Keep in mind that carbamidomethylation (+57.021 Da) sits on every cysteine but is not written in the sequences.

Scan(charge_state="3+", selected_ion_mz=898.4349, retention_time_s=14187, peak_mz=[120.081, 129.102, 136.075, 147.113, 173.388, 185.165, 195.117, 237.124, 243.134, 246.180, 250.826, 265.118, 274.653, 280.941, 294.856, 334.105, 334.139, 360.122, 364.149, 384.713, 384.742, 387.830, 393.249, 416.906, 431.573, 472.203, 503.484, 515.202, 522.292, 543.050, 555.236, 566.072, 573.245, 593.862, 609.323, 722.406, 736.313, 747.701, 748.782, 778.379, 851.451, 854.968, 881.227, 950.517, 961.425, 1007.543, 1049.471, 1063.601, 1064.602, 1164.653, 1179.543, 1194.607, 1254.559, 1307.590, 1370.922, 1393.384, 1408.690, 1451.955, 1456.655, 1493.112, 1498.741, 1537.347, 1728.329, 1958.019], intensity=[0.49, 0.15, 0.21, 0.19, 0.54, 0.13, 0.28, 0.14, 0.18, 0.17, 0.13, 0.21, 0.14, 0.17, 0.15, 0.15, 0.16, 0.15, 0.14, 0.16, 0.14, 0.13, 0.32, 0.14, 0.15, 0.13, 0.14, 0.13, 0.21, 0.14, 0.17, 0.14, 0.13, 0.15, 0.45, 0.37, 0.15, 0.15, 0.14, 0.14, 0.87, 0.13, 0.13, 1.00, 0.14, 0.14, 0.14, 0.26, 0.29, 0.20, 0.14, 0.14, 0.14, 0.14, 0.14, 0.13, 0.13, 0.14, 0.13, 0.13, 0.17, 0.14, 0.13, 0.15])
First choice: YTNDELLEAFGEM[Oxidation]TLVELSEFVK - very high
Bond coverage: 13 of 22
Precursor neutral mass: 2692.283 Da
Fragment annotation: 147.11 (y1); 246.18 (y2); 393.25 (y3); 522.29 (y4); 609.32 (y5); 722.41 (y6); 851.45 (y7); 950.52 (y8); 1063.60 (y9); 1164.65 (y10); 265.12 (b2); 736.31 (b6); 1049.47 (b9); 129.10 (y1-H2O); 237.12 (a2); 243.13 (internal EL); 334.11 (internal GEM[Oxidation]); 334.14 (internal FGE); 364.15 (internal SEF); 472.20 (internal NDEL); 120.08 (imm(F)); 136.08 (imm(Y)); 1064.60 (y9 iso1)

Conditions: Sample details: organism: human gut microbiota; material: fecal microbes (stool). Enzyme: trypsin. Peptides were fragmented with HCD and the spectra were recorded on Orbitrap Fusion.